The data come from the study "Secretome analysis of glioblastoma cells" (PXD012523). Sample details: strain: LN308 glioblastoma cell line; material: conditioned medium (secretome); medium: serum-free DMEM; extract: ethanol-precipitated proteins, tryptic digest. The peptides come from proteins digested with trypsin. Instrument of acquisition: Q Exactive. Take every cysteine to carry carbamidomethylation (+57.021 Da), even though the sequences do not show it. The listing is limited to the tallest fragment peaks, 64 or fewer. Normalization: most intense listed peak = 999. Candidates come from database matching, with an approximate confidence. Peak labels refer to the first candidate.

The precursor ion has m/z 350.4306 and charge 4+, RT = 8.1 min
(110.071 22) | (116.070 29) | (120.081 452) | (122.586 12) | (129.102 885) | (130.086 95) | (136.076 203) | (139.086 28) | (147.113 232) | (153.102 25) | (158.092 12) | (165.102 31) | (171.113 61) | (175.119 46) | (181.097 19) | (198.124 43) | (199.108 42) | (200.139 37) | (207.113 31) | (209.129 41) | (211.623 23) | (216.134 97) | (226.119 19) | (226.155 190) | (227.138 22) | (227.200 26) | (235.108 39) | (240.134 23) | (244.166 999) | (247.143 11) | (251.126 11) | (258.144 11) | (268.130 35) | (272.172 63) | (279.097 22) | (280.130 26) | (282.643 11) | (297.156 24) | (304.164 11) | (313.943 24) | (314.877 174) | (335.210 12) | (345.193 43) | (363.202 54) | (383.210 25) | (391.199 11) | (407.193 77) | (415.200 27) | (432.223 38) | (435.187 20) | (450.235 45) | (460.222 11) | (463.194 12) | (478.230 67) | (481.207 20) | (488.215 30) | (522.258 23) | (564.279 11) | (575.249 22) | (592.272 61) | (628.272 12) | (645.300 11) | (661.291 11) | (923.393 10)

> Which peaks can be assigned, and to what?
immonium F 120.081; y2++ 122.586; y1-H2O 129.102; y1-NH3 130.086; immonium Y 136.076; y1 147.113; b2-H2O 198.124; b2-NH3 199.108; int AK 200.139; int FS-CO 207.113; b2 216.134; y2-H2O 226.155; y2-NH3 227.138; int FS 235.108; y2 244.166; int YD 279.097; b5++ 282.643; a3 335.210; b3-H2O 345.193; b3 363.202; int KYD 407.193; b4-H2O 432.223; b4 450.235; int FSNN 463.194; int AKYD 478.230; y4 522.258; b5 564.279; b6-NH3 661.291

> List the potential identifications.
1) SKFSNNAKYDPK | very high, 99%

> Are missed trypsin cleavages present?
2 missed: after K2 and K8.

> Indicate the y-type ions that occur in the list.
y1, y2 and y4.

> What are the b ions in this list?
b2, b3, b4 and b5.